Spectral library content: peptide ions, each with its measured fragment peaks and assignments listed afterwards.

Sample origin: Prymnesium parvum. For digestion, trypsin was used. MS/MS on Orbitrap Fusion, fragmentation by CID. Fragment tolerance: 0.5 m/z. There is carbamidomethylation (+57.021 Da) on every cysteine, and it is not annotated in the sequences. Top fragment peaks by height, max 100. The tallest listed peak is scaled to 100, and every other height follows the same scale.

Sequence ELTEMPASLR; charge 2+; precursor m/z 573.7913
(175.13 : 1);
(197.19 : 1);
(200.18 : 3);
(213.09 : 2);
(215.18 : 4) (a2);
(225.16 : 2);
(228.19 : 3);
(231.11 : 3);
(243.17 : 4) (b2);
(272.19 : 1);
(288.26 : 3) (y2);
(308.21 : 2);
(326.27 : 7) (b3-H2O);
(341.26 : 2);
(343.16 : 1);
(344.20 : 3) (b3);
(362.16 : 5);
(375.27 : 4) (y3);
(404.29 : 1);
(427.28 : 1);
(437.17 : 12);
(443.67 : 2);
(446.30 : 2) (y4);
(452.70 : 8) (y8²⁺);
(455.24 : 37) (b4-H2O);
(456.29 : 1) (b4-H2O+i);
(463.29 : 3);
(463.93 : 1);
(473.26 : 4) (b4);
(474.32 : 1) (b4+i);
(475.33 : 1);
(492.30 : 2);
(510.20 : 4);
(528.31 : 2);
(538.40 : 1);
(542.93 : 5);
(543.40 : 100) (y5);
(546.79 : 2);
(555.15 : 1);
(555.79 : 9);
(556.34 : 1);
(558.24 : 1);
(562.05 : 1);
(564.29 : 5);
(564.83 : 32) (p-H2O²⁺);
(567.24 : 1);
(567.71 : 2);
(568.25 : 3);
(586.27 : 18) (b5-H2O);
(604.26 : 11) (b5);
(632.41 : 3);
(673.39 : 1);
(674.40 : 25) (y6);
(688.81 : 2);
(689.33 : 1);
(746.37 : 13);
(746.84 : 4);
(754.39 : 2);
(803.48 : 11) (y7);
(806.40 : 1);
(807.87 : 1);
(831.52 : 1);
(841.33 : 1);
(904.49 : 18) (y8)
Confidence: 99%

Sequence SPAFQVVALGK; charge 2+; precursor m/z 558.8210
(185.04 : 19) (b2);
(187.16 : 11) (y2-NH3);
(199.15 : 8);
(201.09 : 7);
(204.21 : 14) (y2);
(211.16 : 8);
(215.10 : 13);
(227.12 : 10);
(228.16 : 25) (a3);
(233.17 : 22);
(238.20 : 11) (b3-H2O);
(256.13 : 30) (b3);
(261.12 : 30);
(300.11 : 7) (y3-NH3);
(317.25 : 15) (y3);
(341.18 : 11);
(347.08 : 9);
(357.90 : 9) (y7²⁺);
(361.22 : 7);
(371.20 : 7) (y4-NH3);
(374.27 : 22);
(375.22 : 30) (a4);
(385.17 : 17) (b4-H2O);
(388.27 : 40) (y4);
(403.21 : 29) (b4);
(409.11 : 20);
(431.25 : 7) (y8²⁺);
(433.28 : 7);
(442.19 : 18);
(446.26 : 37);
(466.86 : 20) (y9²⁺);
(472.87 : 7);
(487.32 : 43) (y5);
(488.28 : 7) (y5+i);
(488.66 : 7);
(489.34 : 24);
(494.93 : 8);
(496.34 : 9);
(502.20 : 7);
(502.73 : 12);
(513.29 : 8) (b5-H2O);
(515.28 : 31) (y10²⁺);
(515.72 : 11);
(526.34 : 8);
(527.21 : 8);
(530.58 : 9);
(531.24 : 22) (b5);
(532.20 : 14);
(536.22 : 7);
(537.27 : 12);
(541.27 : 73);
(541.91 : 11);
(542.24 : 12);
(544.54 : 11);
(546.84 : 9);
(547.25 : 16);
(548.04 : 12);
(549.72 : 34);
(550.26 : 100) (p-H2O²⁺);
(550.86 : 8);
(552.88 : 21);
(553.23 : 15);
(586.43 : 48) (y6);
(587.39 : 12) (y6+i);
(609.88 : 7);
(616.85 : 11);
(629.25 : 25);
(630.53 : 8);
(631.48 : 11);
(660.34 : 7);
(709.33 : 10);
(709.64 : 10);
(714.49 : 74) (y7);
(715.28 : 8);
(715.62 : 13);
(716.07 : 12);
(729.44 : 29) (b7);
(730.38 : 7) (b7+i);
(731.03 : 7);
(732.93 : 7);
(736.93 : 6);
(744.48 : 40);
(745.94 : 7);
(752.76 : 7);
(772.42 : 7) (a8);
(800.46 : 12) (b8);
(857.36 : 40);
(857.66 : 17);
(861.53 : 57) (y8);
(862.14 : 7);
(862.53 : 16);
(890.53 : 61);
(891.44 : 26);
(896.50 : 6) (b9-NH3);
(902.50 : 11);
(913.45 : 33) (b9);
(914.44 : 14) (b9+i);
(932.62 : 39) (y9);
(933.50 : 18) (y9+i);
(1004.50 : 8)
Confidence: 99%

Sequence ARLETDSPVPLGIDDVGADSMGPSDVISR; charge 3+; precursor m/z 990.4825
(388.13 : 17);
(423.45 : 16);
(474.19 : 15) (y4);
(517.15 : 90);
(585.26 : 18);
(602.30 : 23);
(612.29 : 17);
(624.53 : 17);
(630.18 : 75);
(631.31 : 18);
(674.56 : 13);
(700.23 : 24);
(703.32 : 13);
(728.37 : 13);
(730.18 : 13);
(746.16 : 21);
(748.12 : 13);
(761.81 : 71);
(762.40 : 19);
(773.48 : 69) (y7 or b7);
(786.42 : 17);
(787.73 : 13);
(813.03 : 14);
(813.36 : 15);
(830.40 : 81) (y8);
(831.61 : 37);
(839.34 : 33);
(852.02 : 13);
(879.20 : 17);
(883.42 : 21);
(884.15 : 17);
(890.39 : 14);
(900.36 : 71);
(903.35 : 19);
(904.54 : 21);
(905.29 : 13);
(909.47 : 54);
(917.43 : 14);
(917.79 : 13);
(918.74 : 17);
(926.56 : 13);
(928.72 : 13);
(933.56 : 19);
(936.33 : 14);
(938.43 : 24);
(941.32 : 18);
(953.55 : 29);
(954.40 : 15);
(959.18 : 16);
(961.59 : 19) (y9 or b19²⁺);
(962.02 : 29);
(962.58 : 16);
(962.93 : 16);
(966.44 : 14);
(968.50 : 14);
(969.52 : 100) (b9);
(970.03 : 14);
(970.57 : 31);
(972.35 : 32);
(972.91 : 38);
(978.98 : 27);
(980.49 : 32);
(981.95 : 25);
(1000.86 : 21);
(1001.44 : 60) (y20²⁺);
(1048.50 : 22) (y10);
(1063.71 : 20);
(1066.61 : 12) (b10);
(1067.03 : 23);
(1070.89 : 18) (b21²⁺);
(1071.37 : 14);
(1072.54 : 65);
(1081.38 : 24);
(1081.91 : 17);
(1092.05 : 19);
(1092.51 : 13);
(1099.64 : 25);
(1122.45 : 12);
(1142.69 : 14) (y23²⁺);
(1144.12 : 19);
(1147.33 : 14);
(1157.43 : 22);
(1163.54 : 22) (y11);
(1164.38 : 19) (y11+i);
(1234.38 : 21);
(1235.68 : 14);
(1245.40 : 16);
(1263.60 : 16);
(1291.59 : 39) (y13);
(1298.00 : 15) (b26²⁺);
(1350.70 : 18);
(1396.59 : 13);
(1426.79 : 19);
(1463.67 : 13);
(1464.50 : 18);
(1465.79 : 16);
(1580.93 : 14);
(1678.75 : 13) (b16);
(1679.80 : 27);
(1834.77 : 13)
Confidence: 99%

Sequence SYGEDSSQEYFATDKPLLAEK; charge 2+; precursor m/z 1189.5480
(347.16 : 13) (y3);
(460.25 : 24) (y4);
(508.28 : 12);
(517.11 : 9);
(524.34 : 10) (a5);
(653.36 : 11) (y6-NH3);
(670.48 : 94) (y6);
(671.41 : 44) (y6+i);
(672.38 : 9);
(708.28 : 9) (b7-H2O);
(739.59 : 13);
(740.74 : 11);
(774.47 : 9);
(780.32 : 9);
(781.64 : 14);
(798.62 : 95) (y7);
(799.61 : 48) (y7+i);
(853.36 : 11);
(855.35 : 11);
(886.44 : 12);
(913.48 : 28) (y8);
(913.85 : 12);
(914.51 : 90);
(918.26 : 9);
(927.42 : 11);
(929.33 : 10);
(939.58 : 16);
(957.59 : 9);
(965.41 : 20) (b9-H2O);
(966.42 : 14);
(971.96 : 24);
(972.44 : 9);
(983.38 : 20) (b9);
(984.39 : 19);
(1014.26 : 9);
(1014.75 : 44) (y9);
(1015.55 : 53);
(1016.76 : 12);
(1064.53 : 9) (y19²⁺);
(1065.10 : 65);
(1065.66 : 9);
(1068.82 : 16);
(1085.64 : 75) (y10);
(1086.64 : 72);
(1087.23 : 11);
(1111.53 : 12);
(1118.45 : 11);
(1128.34 : 15);
(1134.42 : 9);
(1135.10 : 12);
(1136.52 : 12);
(1146.37 : 18) (b10 or y20²⁺);
(1147.46 : 11);
(1148.44 : 12);
(1172.11 : 14);
(1172.63 : 9);
(1181.21 : 37);
(1232.68 : 46) (y11);
(1233.57 : 45) (y11+i);
(1233.90 : 27);
(1258.55 : 9);
(1275.54 : 15) (b11-H2O);
(1276.47 : 26) (b11-NH3);
(1293.47 : 12) (b11);
(1294.15 : 9);
(1294.63 : 24);
(1299.61 : 15);
(1329.40 : 14);
(1344.23 : 9);
(1346.48 : 11) (b12-H2O);
(1347.65 : 26);
(1364.41 : 18) (b12);
(1365.25 : 11) (b12+i);
(1365.62 : 21);
(1379.71 : 10);
(1395.89 : 55) (y12);
(1396.82 : 100);
(1397.62 : 13);
(1397.92 : 11);
(1431.68 : 9);
(1466.70 : 10);
(1524.59 : 11);
(1524.90 : 12) (y13);
(1525.90 : 43);
(1526.56 : 16);
(1563.77 : 13);
(1580.59 : 21) (b14);
(1581.48 : 32);
(1582.62 : 12);
(1636.81 : 16);
(1653.61 : 9);
(1654.21 : 16);
(1691.83 : 9);
(1709.70 : 18);
(1710.49 : 9);
(1740.91 : 26);
(1741.96 : 9);
(1827.74 : 12);
(1828.09 : 10);
(1920.92 : 11)
Confidence: 99%

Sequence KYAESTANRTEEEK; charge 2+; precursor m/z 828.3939
(246.99 : 7);
(275.01 : 9) (b2-NH3);
(292.28 : 7);
(347.38 : 8);
(369.28 : 8);
(374.48 : 6);
(387.14 : 6) (y3-H2O);
(390.43 : 8);
(406.30 : 10);
(414.39 : 11);
(455.07 : 7);
(456.07 : 6);
(486.03 : 16);
(492.40 : 7);
(518.80 : 7);
(529.37 : 13);
(537.25 : 8);
(552.00 : 7);
(561.16 : 6) (b5-H2O);
(564.51 : 8);
(571.22 : 8);
(574.43 : 9);
(582.47 : 6);
(595.16 : 7);
(598.34 : 8);
(617.20 : 8) (y5-H2O);
(624.05 : 8);
(626.29 : 25) (b11²⁺);
(646.61 : 7);
(647.98 : 12);
(648.36 : 8);
(660.40 : 9);
(668.80 : 10);
(682.74 : 15) (y12²⁺);
(683.37 : 7);
(690.78 : 7);
(709.39 : 5);
(713.44 : 9);
(714.14 : 9);
(738.87 : 14);
(746.44 : 14);
(747.42 : 12);
(753.25 : 6);
(755.15 : 9);
(755.62 : 13);
(758.27 : 9);
(764.37 : 100) (y13²⁺);
(765.47 : 7);
(773.88 : 9);
(776.24 : 9);
(778.07 : 8);
(779.91 : 6);
(781.58 : 13);
(782.33 : 6);
(784.25 : 11);
(786.48 : 10);
(791.53 : 12);
(793.39 : 20);
(796.24 : 10);
(797.44 : 11);
(798.18 : 33);
(798.81 : 6);
(799.34 : 6);
(805.87 : 9);
(810.40 : 36);
(810.86 : 7);
(811.47 : 15);
(815.22 : 16);
(818.79 : 5);
(819.38 : 28) (p-H2O²⁺);
(820.08 : 7);
(883.30 : 7);
(905.33 : 19) (y7);
(908.79 : 11);
(916.15 : 14);
(939.47 : 6);
(974.39 : 12);
(1010.68 : 6);
(1018.27 : 6);
(1048.30 : 6);
(1049.86 : 6);
(1075.40 : 6);
(1077.20 : 9);
(1077.56 : 8) (y9);
(1080.11 : 10);
(1089.46 : 12);
(1111.59 : 7);
(1122.48 : 13) (b10);
(1145.41 : 9);
(1164.50 : 18) (y10);
(1235.77 : 6);
(1252.02 : 10);
(1253.58 : 6);
(1293.70 : 5);
(1294.49 : 6);
(1312.40 : 9);
(1364.53 : 6) (y12);
(1380.59 : 17) (b12);
(1381.95 : 7);
(1527.46 : 15)
Confidence: 99%